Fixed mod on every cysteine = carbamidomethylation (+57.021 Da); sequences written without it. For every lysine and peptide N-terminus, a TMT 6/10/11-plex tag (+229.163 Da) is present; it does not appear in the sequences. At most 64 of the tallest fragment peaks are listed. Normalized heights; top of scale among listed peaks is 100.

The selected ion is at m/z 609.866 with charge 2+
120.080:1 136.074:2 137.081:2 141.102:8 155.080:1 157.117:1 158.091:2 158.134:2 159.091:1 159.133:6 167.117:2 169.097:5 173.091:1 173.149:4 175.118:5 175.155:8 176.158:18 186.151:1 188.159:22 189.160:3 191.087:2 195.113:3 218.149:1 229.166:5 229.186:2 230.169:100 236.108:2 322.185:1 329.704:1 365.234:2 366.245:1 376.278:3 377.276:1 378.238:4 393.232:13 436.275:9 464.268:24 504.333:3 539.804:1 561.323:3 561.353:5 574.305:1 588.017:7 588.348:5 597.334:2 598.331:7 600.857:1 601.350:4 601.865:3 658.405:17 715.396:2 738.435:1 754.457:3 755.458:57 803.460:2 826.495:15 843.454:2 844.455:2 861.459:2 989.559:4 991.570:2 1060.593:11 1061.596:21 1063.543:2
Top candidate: YAPPGQK [99%]
Modifications: only the fixed ones | Chemical formula: C51[13C]8H93N11[15N]2O14 | Explained intensity: 59% | Cleavages seen: 6 of 6 | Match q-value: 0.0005 | Measured neutral mass: 1217.717 Da
Peak annotations: 376.28 [y1], 504.33 [y2], 561.35 [y3], 658.41 [y4], 329.70 [y4++], 755.46 [y5], 378.24 [y5++], 826.50 [y6], 393.23 [b1], 464.27 [b2], 561.32 [b3], 715.40 [b5], 843.45 [b6], 738.44 [y5-NH3], 365.23 [a1], 436.28 [a2], 600.86 [precursor-H2O++], 601.35 [precursor-NH3++], 136.07 [Imm-Y], 230.17 [whole tag]

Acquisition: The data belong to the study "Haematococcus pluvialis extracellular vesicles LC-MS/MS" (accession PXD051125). The sample: organism: Haematococcus pluvialis; material: extracellular vesicles from culture medium; treatment: high light (350 µmol/m2/s) and sodium acetate (45 mM) stress; extract: exosome protein extraction kit, tryptic peptides; method: TMT labelling, HPLC fractionation, LC-MS/MS. Peptides were generated by digestion with trypsin.